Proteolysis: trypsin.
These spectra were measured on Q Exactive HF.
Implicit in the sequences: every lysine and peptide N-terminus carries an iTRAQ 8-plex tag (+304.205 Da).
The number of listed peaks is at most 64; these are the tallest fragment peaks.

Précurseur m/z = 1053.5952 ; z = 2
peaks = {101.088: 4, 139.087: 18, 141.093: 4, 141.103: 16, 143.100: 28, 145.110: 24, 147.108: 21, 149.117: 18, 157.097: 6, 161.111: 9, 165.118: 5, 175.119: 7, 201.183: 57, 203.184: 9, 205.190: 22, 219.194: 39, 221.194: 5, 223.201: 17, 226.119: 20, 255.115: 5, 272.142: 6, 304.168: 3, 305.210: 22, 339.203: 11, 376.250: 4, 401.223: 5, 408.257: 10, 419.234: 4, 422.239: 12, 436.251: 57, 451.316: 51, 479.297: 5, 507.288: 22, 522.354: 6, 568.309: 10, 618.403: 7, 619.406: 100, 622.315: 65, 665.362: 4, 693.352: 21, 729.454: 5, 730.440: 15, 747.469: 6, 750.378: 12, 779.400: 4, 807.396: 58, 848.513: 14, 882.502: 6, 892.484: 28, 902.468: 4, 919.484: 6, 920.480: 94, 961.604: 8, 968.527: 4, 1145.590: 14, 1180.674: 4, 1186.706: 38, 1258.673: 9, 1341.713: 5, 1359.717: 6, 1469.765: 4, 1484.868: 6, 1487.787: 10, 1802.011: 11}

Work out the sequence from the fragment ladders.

The precursor is at m/z 1053.5952, its charge is 2+, and its neutral mass is 2105.176 Da.

Stepping through the y ions from the C-terminus, beginning from water plus a proton (19.018):
y1 451.316: +432.298 = K(+304.21)
y2 522.354: +71.038 = A
y3 619.406: +97.052 = P
y4 747.469: +128.063 = Q
y5 848.513: +101.044 = T
y6 961.604: +113.091 = L/I
y8 1186.706: +225.102 = maybe P + Q; order not shown
y? 1484.868: +298.162 = unidentified residues
What remains between the final y ion and the whole peptide (MH+)? 621.32 = maybe M + W, after taking off the terminal +304.21; order not shown

Start at 1.007 (a proton) and follow the b series from the N-terminus:
b1 436.251: +435.244 = M with the terminal +304.21
b2 507.288: +71.037 = A
b3 622.315: +115.027 = D
b4 693.352: +71.037 = A
b5 750.378: +57.026 = G
b6 807.396: +57.018 = G
b7 920.480: +113.084 = L/I
b9 1145.590: +225.110 = maybe P + Q; order not shown
b10 1258.673: +113.083 = L/I
b11 1359.717: +101.044 = T
b12 1487.787: +128.070 = Q
Mass difference, last b ion to MH+ minus H2O: 600.39 = unidentified residues

Combined: MADAGGL(225.110 Da)LTQPAK. These steps give only the mass of each gap. Mass does not tell L from I, so L stands for either.

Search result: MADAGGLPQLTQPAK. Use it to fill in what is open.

225.110: PQ, 225.111 by calculation
The whole peptide comes to 2105.176 Da, against 2105.176 measured.

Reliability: 0.99
Marked peaks: int(PQ) 226.119, tag ion 305.210, int(LPQ) 339.203, a1 408.257, b1 436.251, y1 451.316, a2 479.297, b2 507.288, y2 522.354, int(PQLTQ) 568.309, y3 619.406, b3 622.315, a4 665.362, b4 693.352, y4-H2O 729.454, y4-NH3 730.440, y4 747.469, b5 750.378, a6 779.400, b6 807.396, y5 848.513, a7 892.484, b7-H2O 902.468, b7 920.480, y6 961.604, b9 1145.590, y8 1186.706, b10 1258.673, b11-H2O 1341.713, b11 1359.717, b12-H2O 1469.765, y12 1484.868, b12 1487.787